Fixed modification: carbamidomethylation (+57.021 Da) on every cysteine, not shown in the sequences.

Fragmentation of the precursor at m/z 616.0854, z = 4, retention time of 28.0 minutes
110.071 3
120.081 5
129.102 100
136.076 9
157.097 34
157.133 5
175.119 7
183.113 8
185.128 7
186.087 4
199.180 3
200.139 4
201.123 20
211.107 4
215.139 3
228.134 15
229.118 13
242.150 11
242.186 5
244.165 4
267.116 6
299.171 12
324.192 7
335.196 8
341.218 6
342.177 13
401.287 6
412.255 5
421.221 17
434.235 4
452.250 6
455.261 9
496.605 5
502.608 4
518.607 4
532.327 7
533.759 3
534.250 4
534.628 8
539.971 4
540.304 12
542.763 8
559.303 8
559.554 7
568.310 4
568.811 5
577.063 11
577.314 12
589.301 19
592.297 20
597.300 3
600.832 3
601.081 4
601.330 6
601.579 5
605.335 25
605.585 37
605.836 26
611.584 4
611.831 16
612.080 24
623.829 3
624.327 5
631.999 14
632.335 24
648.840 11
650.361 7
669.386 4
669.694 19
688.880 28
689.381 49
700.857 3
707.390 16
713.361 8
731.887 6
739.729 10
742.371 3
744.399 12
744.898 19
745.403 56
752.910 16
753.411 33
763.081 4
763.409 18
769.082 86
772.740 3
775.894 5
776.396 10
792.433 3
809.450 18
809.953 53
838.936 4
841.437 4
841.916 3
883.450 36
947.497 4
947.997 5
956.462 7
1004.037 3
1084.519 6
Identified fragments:
175.119	y1 +R
401.287	y3 +II
532.327	y4 +M
669.386	y5 +H
335.196	y5^2
841.437	y7 +GD
421.221	y7^2
956.462	y8 +D
1084.519	y9 +Q
542.763	y9^2
592.297	y10^2 +V
648.840	y11^2 +I
713.361	y12^2 +E
518.607	y13^3 +K
883.450	y15^2 +PD
589.301	y15^3
947.497	y16^2 +K
631.999	y16^3
1004.037	y17^2 +L
669.694	y17^3
707.390	y18^3 +L
745.403	y19^3 +N
559.303	y19^4
769.082	y20^3 +A
577.063	y20^4
157.097	b1 +(+43.01)-I
228.134	b2 +A
342.177	b3 +N
455.261	b4 +L
763.081	b20^3
533.759	y9-18^2
534.250	y9-17^2
129.102	a1
200.139	a2
611.584	prec-18^4
611.831	prec-17^4
186.087	int. AN
242.186	int. LK
299.171	int. ANL
341.218	int. NLL
412.255	int. ANLL
110.071	immonium H
559.554	y19^4 iso1
577.314	y20^4 iso1
612.080	prec-17^4 iso1
632.335	y16^3 iso1
947.997	y16^2 iso1
First choice: (+43.01)-IANLLKPDKEIVQDGDHMIIR [99%]
PTMs: carbamylation on the N-terminus
Intensity explained: 55%
Cleavages seen: 17 of 20
Organism: Homo sapiens
Order not shown by the fragments: P7-D8, G15-D16

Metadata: Organism of origin: Homo sapiens. The sample: clinical group: histologically normal; time: fetal; material: ovary; extract: basic reversed-phase peptide fractionation; method: basic reversed-phase fractionation, LTQ Orbitrap Velos; fraction: 14. The protein sample was treated with trypsin for digestion. MS2 fragmentation method: HCD.